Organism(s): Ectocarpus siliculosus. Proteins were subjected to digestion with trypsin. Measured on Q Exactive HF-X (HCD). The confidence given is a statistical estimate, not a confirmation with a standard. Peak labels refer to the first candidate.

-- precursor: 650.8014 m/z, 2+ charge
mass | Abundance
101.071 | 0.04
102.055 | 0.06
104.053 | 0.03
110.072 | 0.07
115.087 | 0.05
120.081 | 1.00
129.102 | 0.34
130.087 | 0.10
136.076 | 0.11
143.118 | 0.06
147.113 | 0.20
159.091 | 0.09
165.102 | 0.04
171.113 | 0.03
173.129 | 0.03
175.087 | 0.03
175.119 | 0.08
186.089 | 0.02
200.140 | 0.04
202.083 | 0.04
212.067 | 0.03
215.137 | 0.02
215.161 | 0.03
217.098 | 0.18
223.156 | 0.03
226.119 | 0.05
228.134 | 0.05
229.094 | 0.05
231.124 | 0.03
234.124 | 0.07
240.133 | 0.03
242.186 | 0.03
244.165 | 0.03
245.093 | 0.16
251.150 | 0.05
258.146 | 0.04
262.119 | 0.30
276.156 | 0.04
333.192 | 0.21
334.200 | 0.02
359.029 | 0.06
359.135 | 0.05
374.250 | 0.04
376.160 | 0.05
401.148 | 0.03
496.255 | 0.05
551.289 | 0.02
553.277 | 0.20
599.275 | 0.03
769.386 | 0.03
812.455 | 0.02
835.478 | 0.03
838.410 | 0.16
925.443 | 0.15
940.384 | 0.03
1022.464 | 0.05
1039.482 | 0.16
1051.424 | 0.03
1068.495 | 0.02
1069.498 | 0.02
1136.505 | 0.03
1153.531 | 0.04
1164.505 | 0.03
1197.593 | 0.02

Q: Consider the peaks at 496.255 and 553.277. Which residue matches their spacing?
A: The spacing of 57.022 matches glycine (G), whose residue mass is 57.021.

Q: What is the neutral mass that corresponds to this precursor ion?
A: M = (m/z − 1.00728) × 2 = 1299.588 Da.

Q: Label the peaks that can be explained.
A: y1 (147.11), y2 (333.19), y3 (496.26), y4 (553.28), y7 (838.41), y8 (925.44), y9 (1039.48), y10 (1153.53), b2 (262.12), b3 (376.16), y1-H2O (129.10), y1-NH3 (130.09), y9-NH3 (1022.46), y10-NH3 (1136.51), b2-NH3 (245.09), b3-NH3 (359.14), a2 (234.12), internal NS (202.08), internal NN (229.09), immonium E (102.06), immonium F (120.08), immonium Y (136.08), immonium W (159.09)

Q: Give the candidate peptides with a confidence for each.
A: FNNSGEVGYWK (0.99)